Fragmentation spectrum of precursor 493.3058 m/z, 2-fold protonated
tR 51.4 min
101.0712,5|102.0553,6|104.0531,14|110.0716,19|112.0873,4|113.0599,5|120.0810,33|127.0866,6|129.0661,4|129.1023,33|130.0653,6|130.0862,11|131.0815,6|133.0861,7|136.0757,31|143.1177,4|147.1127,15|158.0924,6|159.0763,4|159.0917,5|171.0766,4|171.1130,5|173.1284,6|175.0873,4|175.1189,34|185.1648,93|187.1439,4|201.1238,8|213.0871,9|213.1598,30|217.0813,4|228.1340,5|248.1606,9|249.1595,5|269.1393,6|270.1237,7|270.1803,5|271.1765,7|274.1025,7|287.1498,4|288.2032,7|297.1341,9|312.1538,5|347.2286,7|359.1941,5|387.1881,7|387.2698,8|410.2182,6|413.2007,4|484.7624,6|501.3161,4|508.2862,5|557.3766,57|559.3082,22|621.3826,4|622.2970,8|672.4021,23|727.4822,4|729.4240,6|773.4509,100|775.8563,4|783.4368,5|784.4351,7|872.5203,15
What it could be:
1. IVTDGLVLR | 99%
Chemical formula: C44H80N12O13
Explained intensity: 53%
Bond coverage: 7 of 8
Protein: Protein virilizer (vir, Q9W1R5)
Protein positions: 107-115
Measured neutral mass: 984.597 Da
Order not fixed by the main ion series: G5-L6
Peak assignments: [(112.0873, "Imm-R-NH3"), (143.1177, "int. GL-CO"), (158.0924, "y1-NH3"), (171.1130, "int. GL"), (173.1284, "int. VT-CO"), (175.1189, "y1"), (185.1648, "a2"), (201.1238, "int. VT"), (213.1598, "b2"), (217.0813, "int. TD"), (270.1803, "int. GLV"), (271.1765, "y2-NH3"), (274.1025, "int. TDG"), (288.2032, "y2"), (387.1881, "int. TDGL"), (387.2698, "y3"), (557.3766, "y5"), (672.4021, "y6"), (773.4509, "y7"), (872.5203, "y8")]

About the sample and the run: Source species: Drosophila melanogaster. Protein cleavage by trypsin. The instrument in this experiment was Q Exactive; ions were fragmented by HCD.